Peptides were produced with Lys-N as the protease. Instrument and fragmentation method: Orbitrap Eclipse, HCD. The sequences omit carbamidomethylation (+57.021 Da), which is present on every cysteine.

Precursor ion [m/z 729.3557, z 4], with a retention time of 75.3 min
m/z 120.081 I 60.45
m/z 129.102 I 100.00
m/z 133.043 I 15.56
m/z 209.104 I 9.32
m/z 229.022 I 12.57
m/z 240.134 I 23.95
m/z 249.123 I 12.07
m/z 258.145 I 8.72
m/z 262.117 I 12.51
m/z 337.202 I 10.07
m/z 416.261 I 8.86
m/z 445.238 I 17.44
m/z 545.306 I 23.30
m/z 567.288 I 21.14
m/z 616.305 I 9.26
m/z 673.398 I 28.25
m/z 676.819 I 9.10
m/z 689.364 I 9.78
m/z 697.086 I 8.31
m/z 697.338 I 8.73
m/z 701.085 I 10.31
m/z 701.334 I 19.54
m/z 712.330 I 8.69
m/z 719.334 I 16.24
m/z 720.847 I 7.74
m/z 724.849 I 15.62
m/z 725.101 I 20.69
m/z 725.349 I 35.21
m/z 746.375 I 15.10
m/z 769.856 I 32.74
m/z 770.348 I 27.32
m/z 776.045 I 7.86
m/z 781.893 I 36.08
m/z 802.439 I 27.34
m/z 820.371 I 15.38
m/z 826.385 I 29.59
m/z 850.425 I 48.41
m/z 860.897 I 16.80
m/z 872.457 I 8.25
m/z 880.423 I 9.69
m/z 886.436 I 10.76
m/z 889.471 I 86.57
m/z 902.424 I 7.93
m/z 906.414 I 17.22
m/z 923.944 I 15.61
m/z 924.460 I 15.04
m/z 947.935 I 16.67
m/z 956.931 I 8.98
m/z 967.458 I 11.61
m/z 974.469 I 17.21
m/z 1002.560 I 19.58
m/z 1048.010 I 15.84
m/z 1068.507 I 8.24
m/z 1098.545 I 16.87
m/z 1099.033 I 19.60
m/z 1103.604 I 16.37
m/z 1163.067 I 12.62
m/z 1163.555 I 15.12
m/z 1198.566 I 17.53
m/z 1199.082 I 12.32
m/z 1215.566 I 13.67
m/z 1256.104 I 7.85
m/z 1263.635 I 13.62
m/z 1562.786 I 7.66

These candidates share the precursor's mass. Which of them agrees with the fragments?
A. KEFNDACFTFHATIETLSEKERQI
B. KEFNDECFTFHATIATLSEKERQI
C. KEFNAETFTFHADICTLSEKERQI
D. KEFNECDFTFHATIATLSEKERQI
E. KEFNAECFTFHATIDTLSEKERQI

Answer: C
Matching the b and y ions to the spectrum gives 14 for A, 15 for B, 35 for C, 15 for D and 17 for E.

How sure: 99%
Explained peaks:
* 416.26 = y_3
* 545.31 = y_4
* 673.40 = y_5
* 337.20 = y_5++
* 802.44 = y_6
* 889.47 = y_7
* 445.24 = y_7++
* 1002.56 = y_8
* 1103.60 = y_9
* 1263.64 = y_10
* 746.38 = y_12++
* 1562.79 = y_13
* 781.89 = y_13++
* 850.43 = y_14++
* 567.29 = y_14+++
* 923.94 = y_15++
* 616.31 = y_15+++
* 974.47 = y_16++
* 1048.01 = y_17++
* 1098.55 = y_18++
* 1163.07 = y_19++
* 1198.57 = y_20++
* 886.44 = y_22+++
* 258.15 = b_2
* 719.33 = b_6
* 820.37 = b_7
* 967.46 = b_8
* 1068.51 = b_9
* 1215.57 = b_10
* 676.82 = b_11++
* 712.33 = b_12++
* 769.86 = b_13++
* 826.39 = b_14++
* 906.41 = b_15++
* 956.93 = b_16++
* 872.46 = y_7-NH3
* 240.13 = b_2-H2O
* 701.33 = b_6-H2O
* 947.94 = b_16-H2O++
* 724.85 = precursor-H2O++++
* 725.10 = precursor-NH3++++
* 209.10 = int(HA)
* 249.12 = int(TF)
* 262.12 = int(FN)
* 120.08 = imm. F
* 133.04 = imm. C(cam)
* 725.35 = precursor-NH3++++ isotope